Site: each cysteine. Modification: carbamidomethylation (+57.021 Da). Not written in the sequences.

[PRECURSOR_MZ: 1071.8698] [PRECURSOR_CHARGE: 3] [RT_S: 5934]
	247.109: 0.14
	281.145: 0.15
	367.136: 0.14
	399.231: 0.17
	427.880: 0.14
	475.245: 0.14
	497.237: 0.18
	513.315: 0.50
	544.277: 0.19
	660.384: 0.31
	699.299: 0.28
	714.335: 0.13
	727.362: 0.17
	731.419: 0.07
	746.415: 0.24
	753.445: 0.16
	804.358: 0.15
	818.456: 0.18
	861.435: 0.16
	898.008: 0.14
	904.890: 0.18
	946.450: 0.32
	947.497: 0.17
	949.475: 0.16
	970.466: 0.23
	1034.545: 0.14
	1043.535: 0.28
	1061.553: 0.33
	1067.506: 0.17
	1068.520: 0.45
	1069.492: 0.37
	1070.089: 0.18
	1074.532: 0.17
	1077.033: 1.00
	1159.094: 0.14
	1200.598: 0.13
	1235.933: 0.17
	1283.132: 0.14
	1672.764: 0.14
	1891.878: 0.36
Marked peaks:
* 513.315 = y5+
* 660.384 = y6+
* 731.419 = y7+
* 818.456 = y8+
* 947.497 = y9+
* 1077.033 = y19++
* 746.415 = b7+
* 861.435 = b8+
* 1061.553 = b10+
* 1068.520 = y19-NH3++
* 1043.535 = b10-H2O+
Assignment: TVVDAFLDSLPLMFQDNFNVESAFGPALR
Confidence in the match: fairly confident
Chemical formula: C147H221N35O44S; Calculated monoisotopic mass: 3212.5852 Da; Bond coverage: 8 of 28; Precursor neutral mass: 3212.588 Da

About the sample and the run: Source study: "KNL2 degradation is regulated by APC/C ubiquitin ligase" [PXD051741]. The sample was obtained from Arabidopsis thaliana. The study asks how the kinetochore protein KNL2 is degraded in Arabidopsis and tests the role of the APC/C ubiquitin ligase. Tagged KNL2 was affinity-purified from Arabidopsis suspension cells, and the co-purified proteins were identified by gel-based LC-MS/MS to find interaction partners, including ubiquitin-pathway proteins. Experimental condition: extract: IgG bead affinity purification, in-gel tryptic digest. The proteins had been digested by trypsin. Source instrument: maXis.